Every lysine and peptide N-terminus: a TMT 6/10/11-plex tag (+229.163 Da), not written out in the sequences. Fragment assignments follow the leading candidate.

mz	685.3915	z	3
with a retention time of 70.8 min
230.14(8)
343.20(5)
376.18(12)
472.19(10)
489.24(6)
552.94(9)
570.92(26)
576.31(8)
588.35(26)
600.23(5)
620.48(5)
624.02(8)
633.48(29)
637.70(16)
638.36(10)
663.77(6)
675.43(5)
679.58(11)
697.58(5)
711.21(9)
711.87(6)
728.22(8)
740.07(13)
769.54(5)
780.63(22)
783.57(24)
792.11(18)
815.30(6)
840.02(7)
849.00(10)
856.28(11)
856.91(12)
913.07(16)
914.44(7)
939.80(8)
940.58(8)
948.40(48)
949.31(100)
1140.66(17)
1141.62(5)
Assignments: none made
Best hit: no peptide assigned

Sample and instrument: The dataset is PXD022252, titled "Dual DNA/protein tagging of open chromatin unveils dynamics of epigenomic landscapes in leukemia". Sample from Homo sapiens. Conditions of this sample: material: nuclear lysate; extract: streptavidin enrichment of biotin-tagged chromatin proteins. Digestion enzyme: trypsin. Measured on LTQ Orbitrap (CID). Expect fragment mass errors of up to 0.5 m/z.